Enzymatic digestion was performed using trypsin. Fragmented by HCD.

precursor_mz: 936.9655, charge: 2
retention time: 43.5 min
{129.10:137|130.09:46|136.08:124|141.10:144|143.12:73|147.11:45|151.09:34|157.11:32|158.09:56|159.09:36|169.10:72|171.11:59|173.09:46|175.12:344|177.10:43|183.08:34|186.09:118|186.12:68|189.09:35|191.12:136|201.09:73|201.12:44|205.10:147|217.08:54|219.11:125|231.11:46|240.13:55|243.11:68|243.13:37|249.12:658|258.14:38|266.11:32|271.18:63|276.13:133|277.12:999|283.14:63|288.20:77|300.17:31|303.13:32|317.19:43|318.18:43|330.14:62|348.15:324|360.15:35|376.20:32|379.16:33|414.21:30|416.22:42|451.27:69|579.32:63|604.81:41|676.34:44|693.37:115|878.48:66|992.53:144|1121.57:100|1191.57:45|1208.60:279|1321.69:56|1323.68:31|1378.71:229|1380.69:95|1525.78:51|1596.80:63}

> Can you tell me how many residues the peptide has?
Number of residues: 15.

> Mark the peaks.
- y1+, 175.12
- y2+, 288.20
- y3+, 451.27
- y4+, 579.32
- y5+, 693.37
- y6+, 878.48
- y7+, 992.53
- y8+, 1121.57
- y9+, 1208.60
- y9++, 604.81
- y10+, 1321.69
- y11+, 1378.71
- y12+, 1525.78
- y13+, 1596.80
- b2+, 277.12
- b3+, 348.15
- y1-H2O+, 157.11
- y1-NH3+, 158.09
- y2-NH3+, 271.18
- y5-NH3+, 676.34
- y9-NH3+, 1191.57
- b3-H2O+, 330.14
- a2+, 249.12
- internal GL-CO, 143.12
- internal GL, 171.11
- internal EA-CO, 173.09
- internal FG-CO, 177.10
- internal EA-H2O, 183.08
- internal SE-CO, 189.09
- internal AF-CO, 191.12
- internal EA, 201.09
- internal LS, 201.12
- internal FG, 205.10
- internal SE, 217.08
- internal AF, 219.11
- internal GLS-H2O, 240.13
- internal NQ, 243.11
- internal GLS, 258.14
- internal AFG, 276.13
- internal NK(+57.02), 300.17
- internal FGL, 318.18
- internal NK(+57.02)N, 414.21
- imm Y, 136.08

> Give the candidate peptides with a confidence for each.
FEAFGLSENK(+57.02)NQYLR - good